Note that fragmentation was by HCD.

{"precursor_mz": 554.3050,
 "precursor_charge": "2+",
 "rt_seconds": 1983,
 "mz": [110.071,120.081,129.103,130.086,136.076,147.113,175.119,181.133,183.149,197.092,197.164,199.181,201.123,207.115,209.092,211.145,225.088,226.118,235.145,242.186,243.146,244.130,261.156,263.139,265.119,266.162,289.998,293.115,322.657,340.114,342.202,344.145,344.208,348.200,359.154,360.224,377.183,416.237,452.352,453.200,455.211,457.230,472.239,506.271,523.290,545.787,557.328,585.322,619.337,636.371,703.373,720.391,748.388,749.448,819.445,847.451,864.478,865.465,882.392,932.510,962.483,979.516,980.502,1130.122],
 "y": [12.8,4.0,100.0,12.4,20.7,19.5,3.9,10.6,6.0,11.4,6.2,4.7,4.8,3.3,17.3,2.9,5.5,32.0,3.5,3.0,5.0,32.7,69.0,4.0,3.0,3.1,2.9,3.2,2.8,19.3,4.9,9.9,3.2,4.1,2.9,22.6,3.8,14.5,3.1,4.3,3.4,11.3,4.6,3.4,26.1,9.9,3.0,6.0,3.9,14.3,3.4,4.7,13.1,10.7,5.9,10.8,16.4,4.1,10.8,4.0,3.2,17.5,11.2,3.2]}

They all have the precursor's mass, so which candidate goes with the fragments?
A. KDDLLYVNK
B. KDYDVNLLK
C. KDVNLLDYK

KDDLLYVNK (A).

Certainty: 99%
Fragment matches: 147.11 y1 +K; 261.16 y2 +N; 360.22 y3 +V; 523.29 y4 +Y; 636.37 y5 +L; 749.45 y6 +L; 864.48 y7 +D; 979.52 y8 +D; 244.13 b2 +KD; 359.15 b3 +D; 472.24 b4 +L; 585.32 b5 +L; 748.39 b6 +Y; 847.45 b7 +V; 129.10 y1-H2O; 130.09 y1-NH3; 243.15 y2-H2O; 619.34 y5-NH3; 962.48 y8-NH3; 226.12 b2-H2O; 455.21 b4-NH3; 557.33 a5; 720.39 a6; 545.79 prec-NH3^2+; 235.15 internal YV-CO; 263.14 internal YV; 342.20 internal DLL; 344.15 internal DDL; 377.18 internal YVN; 457.23 internal DDLL; 136.08 Imm-Y